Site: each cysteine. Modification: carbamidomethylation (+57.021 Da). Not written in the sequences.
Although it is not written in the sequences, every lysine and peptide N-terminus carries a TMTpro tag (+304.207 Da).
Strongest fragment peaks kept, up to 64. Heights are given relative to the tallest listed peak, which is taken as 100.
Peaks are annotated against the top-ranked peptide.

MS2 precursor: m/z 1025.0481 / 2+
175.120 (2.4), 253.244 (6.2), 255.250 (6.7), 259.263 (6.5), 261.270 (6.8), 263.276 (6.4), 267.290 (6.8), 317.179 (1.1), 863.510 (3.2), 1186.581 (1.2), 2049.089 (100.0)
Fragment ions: 2049.089 -> precursor; 863.510 -> b6; 175.120 -> y1; 1186.581 -> y10
Possible peptides: {"STASVIPSGVEWIQDR": "60%"}
Observed mass: 2048.082 Da

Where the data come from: Organism of origin: Cricetulus griseus. Recorded for this sample: run type: fraction series; strain: CHO-K1 GS; material: cells; extract: tryptic peptides, high pH reversed-phase fraction; fraction: fraction 3. Digestion: trypsin. Run on timsTOF Pro.